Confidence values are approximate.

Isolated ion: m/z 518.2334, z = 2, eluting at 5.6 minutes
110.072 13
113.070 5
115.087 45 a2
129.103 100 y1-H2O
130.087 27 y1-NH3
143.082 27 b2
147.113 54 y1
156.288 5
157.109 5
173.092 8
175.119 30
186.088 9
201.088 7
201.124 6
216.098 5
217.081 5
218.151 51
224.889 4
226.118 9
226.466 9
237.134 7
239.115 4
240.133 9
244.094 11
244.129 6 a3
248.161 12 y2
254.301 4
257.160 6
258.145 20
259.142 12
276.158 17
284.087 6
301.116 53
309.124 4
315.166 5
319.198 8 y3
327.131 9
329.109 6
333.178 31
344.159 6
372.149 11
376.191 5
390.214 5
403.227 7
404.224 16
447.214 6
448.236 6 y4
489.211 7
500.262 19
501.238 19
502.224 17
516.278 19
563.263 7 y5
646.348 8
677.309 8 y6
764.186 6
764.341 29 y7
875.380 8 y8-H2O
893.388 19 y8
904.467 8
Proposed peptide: AAESNDEATK - confident, 99%
Molecular formula: C40H66N12O20
Monoisotopic mass: 1034.4516 Da
Error: +0.6 ppm
Share of listed intensity explained: 40%
Precursor neutral mass: 1034.452 Da

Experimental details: Proteins were cut into peptides with trypsin. Dissociation method: HCD.